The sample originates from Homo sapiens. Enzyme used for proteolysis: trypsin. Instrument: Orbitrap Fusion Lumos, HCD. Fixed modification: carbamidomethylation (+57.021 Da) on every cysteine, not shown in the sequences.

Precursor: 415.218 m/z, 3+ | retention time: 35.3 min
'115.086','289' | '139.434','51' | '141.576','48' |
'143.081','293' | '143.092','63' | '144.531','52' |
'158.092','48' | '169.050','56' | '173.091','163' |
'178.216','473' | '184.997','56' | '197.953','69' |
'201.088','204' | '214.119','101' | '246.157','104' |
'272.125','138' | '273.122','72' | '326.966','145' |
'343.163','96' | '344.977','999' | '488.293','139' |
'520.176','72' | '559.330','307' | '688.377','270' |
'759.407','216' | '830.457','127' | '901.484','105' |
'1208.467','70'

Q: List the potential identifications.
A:
- AAAEAAAEAK[GG]AR | 99%

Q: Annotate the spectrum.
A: 246.157 [y2], 488.293 [y3], 559.330 [y4], 688.377 [y5], 759.407 [y6], 830.457 [y7], 901.484 [y8], 143.081 [b2], 214.119 [b3], 343.163 [b4], 158.092 [y1-17], 115.086 [a2], 173.091 [internal-AE-28], 201.088 [internal-AE], 272.125 [internal-AAE]

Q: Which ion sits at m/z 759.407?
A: The annotation at m/z 759.407 is y6, which stands for the last 6 residues (AEAKAR), charge 1+.

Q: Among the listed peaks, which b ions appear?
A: b2, b3 and b4.

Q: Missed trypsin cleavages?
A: None were missed.